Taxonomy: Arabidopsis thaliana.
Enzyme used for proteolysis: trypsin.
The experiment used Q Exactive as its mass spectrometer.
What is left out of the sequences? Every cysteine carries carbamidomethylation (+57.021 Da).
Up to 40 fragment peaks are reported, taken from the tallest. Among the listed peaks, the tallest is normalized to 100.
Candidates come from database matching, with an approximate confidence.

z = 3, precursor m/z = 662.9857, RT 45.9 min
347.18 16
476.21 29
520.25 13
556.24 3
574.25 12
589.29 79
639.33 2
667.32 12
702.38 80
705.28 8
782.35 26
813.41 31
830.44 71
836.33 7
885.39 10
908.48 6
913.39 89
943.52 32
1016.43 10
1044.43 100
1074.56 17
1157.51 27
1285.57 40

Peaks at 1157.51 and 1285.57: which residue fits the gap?
The distance between the peaks is 128.06, which fits the residue mass of glutamine (Q), 128.06.

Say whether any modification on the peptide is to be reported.
Yes - deamidation on N7.

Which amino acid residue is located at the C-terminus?
Arginine [R].

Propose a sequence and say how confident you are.
AHPDVFN[+0.9840]MMLQILEDGR
ID confidence: near certain, 98%
Alternatives: none found

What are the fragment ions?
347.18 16 ?
476.21 29 y4+
520.25 13 b5+
556.24 3 ?
574.25 12 internal PDVFN[+0.9840]
589.29 79 y5+
639.33 2 a6+
667.32 12 b6+
702.38 80 y6+
705.28 8 ?
782.35 26 b7+
813.41 31 y7-NH3+
830.44 71 y7+
836.33 7 ?
885.39 10 a8+
908.48 6 ?
913.39 89 b8+
943.52 32 y8+
1016.43 10 a9+
1044.43 100 b9+
1074.56 17 y9+
1157.51 27 b10+
1285.57 40 b11+

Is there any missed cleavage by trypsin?
It has none.

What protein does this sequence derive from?
Chaperone protein ClpC1, chloroplastic (CLPC1, Q9FI56), residues 722 to 738; it is shared, with other genes numbering 4.

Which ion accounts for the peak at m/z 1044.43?
m/z: 1044.43 | Ion: b9+ | Description: the first 9 residues (AHPDVFNMM), charge 1+